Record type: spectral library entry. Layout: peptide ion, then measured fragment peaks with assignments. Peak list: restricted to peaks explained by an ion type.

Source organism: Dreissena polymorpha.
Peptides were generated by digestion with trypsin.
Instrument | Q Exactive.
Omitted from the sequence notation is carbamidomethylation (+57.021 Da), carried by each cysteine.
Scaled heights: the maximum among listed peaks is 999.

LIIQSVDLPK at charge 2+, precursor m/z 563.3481
84.045 69 "imm Q-NH3"
84.081 94 "imm K-NH3"
86.097 999 "imm L/I"
101.071 90 "imm Q"
129.102 129 "y1-H2O"
147.112 59 "y1"
199.180 466 "a2"
226.154 35 "y2-H2O"
227.175 224 "b2"
242.149 64 "int IQ"
244.166 201 "y2"
357.248 45 "y3"
472.275 48 "y4"
658.377 163 "y6"
769.414 68 "y7-NH3"
786.439 81 "y7"
899.521 157 "y8"
ID confidence: 0.99

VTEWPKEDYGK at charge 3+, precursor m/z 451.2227
102.055 109 "imm E"
129.102 528 "y1-H2O"
130.086 168 "y1-NH3"
136.076 243 "imm Y"
147.112 182 "y1"
159.091 999 "imm W"
173.128 241 "a2"
183.113 242 "b2-H2O"
201.124 216 "b2"
204.133 120 "y2"
367.197 237 "y3"
418.710 192 "y7++"
470.222 119 "int PKED"
511.752 148 "y8++"
611.267 147 "y5"
739.358 118 "y6"
836.414 635 "y7"
ID confidence: 0.99

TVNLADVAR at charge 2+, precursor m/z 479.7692
72.081 335 "imm V"
74.061 94 "a1"
86.097 561 "imm L/I"
87.056 57 "imm N"
173.128 999 "a2"
175.119 212 "y1"
200.139 121 "int NL-CO"
201.123 238 "b2"
228.134 44 "int NL"
315.166 89 "b3"
345.224 196 "y3"
460.252 87 "y4"
531.287 240 "y5"
644.373 99 "y6"
741.390 82 "y7-NH3"
758.416 480 "y7"
ID confidence: 0.99

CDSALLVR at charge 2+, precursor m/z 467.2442
72.081 160 "imm V"
86.097 999 "imm L/I"
133.043 127 "a1"
175.119 217 "y1"
387.271 101 "y3"
500.355 117 "y4"
658.423 212 "y6"
ID confidence: 0.99